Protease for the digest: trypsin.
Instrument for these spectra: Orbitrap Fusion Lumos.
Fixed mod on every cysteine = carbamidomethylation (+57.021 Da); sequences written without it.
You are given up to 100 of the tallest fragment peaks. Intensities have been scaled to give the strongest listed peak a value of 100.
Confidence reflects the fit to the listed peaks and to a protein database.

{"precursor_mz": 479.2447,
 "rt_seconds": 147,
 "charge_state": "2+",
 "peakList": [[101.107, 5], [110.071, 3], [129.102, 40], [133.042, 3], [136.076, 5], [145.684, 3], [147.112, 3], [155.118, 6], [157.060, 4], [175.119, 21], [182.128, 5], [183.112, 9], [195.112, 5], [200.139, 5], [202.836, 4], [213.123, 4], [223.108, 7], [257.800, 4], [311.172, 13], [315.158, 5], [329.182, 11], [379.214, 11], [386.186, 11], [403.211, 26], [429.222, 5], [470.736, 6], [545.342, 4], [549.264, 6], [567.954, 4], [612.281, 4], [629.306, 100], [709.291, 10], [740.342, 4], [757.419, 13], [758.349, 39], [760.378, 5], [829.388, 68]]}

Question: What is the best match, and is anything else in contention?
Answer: KAEPEPMR
Conf.: very high, 99%
Next best: none in contention

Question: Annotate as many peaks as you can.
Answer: 101.107 a1; 175.119 y1; 182.128 b2-H2O; 183.112 b2-NH3; 200.139 b2; 311.172 b3-H2O; 315.158 y5^2+; 329.182 b3; 386.186 y3-NH3; 403.211 y3; 470.736 prec-NH3^2+; 612.281 y5-NH3; 629.306 y5; 740.342 y6-H2O; 758.349 y6; 829.388 y7

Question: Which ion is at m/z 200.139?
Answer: Peak m/z 200.139 -> b2: the first 2 residues (KA), charge 1+.